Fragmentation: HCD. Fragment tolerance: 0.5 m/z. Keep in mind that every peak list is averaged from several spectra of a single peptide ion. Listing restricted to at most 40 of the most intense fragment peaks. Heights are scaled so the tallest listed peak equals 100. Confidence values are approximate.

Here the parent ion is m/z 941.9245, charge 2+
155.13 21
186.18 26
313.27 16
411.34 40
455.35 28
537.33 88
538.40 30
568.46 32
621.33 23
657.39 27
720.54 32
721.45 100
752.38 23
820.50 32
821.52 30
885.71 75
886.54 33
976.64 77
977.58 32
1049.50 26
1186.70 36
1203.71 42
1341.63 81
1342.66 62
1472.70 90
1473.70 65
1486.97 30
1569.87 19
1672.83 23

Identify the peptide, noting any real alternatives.
1) IPTVMDC[Carbamidomethyl]DMVLAMSDGK, probability 99%

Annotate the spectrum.
y2-H2O = 186.18, b4 = 411.34, y5 = 537.33, y5 isotope = 538.40, b6 = 657.39, y7 = 721.45, y8 = 820.50, y16^2+ = 885.71, y10-NH3 = 1049.50, y12 = 1341.63, y12 isotope = 1342.66, y13 = 1472.70, y13 isotope = 1473.70, y15 = 1672.83

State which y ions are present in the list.
y5, y7, y8, y12, y13, y15 and y16.

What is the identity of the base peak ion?
The identity of the m/z 721.45 peak is y7: the last 7 residues (LAMSDGK), charge 1+.

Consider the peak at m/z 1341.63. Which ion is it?
The signal at m/z 1341.63 corresponds to y12, namely the last 12 residues (DCDMVLAMSDGK), charge 1+.